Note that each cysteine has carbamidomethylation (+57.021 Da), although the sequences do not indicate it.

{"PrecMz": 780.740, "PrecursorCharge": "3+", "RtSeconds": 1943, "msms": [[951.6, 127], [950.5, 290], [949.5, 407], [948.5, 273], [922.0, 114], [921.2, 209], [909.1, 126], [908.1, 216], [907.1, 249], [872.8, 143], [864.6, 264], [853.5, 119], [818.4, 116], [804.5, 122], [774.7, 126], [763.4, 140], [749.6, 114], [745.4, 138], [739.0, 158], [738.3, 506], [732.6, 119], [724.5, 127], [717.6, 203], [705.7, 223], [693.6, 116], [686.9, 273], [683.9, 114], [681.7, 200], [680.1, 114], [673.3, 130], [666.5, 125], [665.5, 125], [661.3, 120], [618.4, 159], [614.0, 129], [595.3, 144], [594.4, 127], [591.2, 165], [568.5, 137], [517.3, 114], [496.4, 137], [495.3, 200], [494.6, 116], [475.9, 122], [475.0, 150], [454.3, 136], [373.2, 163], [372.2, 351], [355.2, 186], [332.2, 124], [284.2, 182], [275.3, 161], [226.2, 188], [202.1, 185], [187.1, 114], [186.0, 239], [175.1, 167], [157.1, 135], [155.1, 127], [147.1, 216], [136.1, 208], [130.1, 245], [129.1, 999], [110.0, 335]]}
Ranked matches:
1. GAPGPAGPKGSPGEAGRPGEAGLPGAK (0.90)
Chemical formula: C100H162N32O33
Calculated mass: 2339.1982 Da
Intensity explained: 32%
Bond coverage: 11 of 26
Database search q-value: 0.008
From protein: Collagen alpha-1(I) chain (Col1a1, P11087)
Peaks accounted for: 110.0 [y2^2+] | 129.1 [b2] | 147.1 [y1] | 226.2 [b3] | 275.3 [y3] | 355.2 [y4-17] | 372.2 [y4] | 591.2 [y13^2+] | 595.3 [y7-18] | 683.9 [y15^2+] | 732.6 [y16^2+] | 738.3 [y25^3+] | 804.5 [y18^2+] | 864.6 [b20^2+]

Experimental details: Biological source: Mus musculus. The proteins were cleaved with trypsin. Fragment m/z values are accurate only to about 0.5.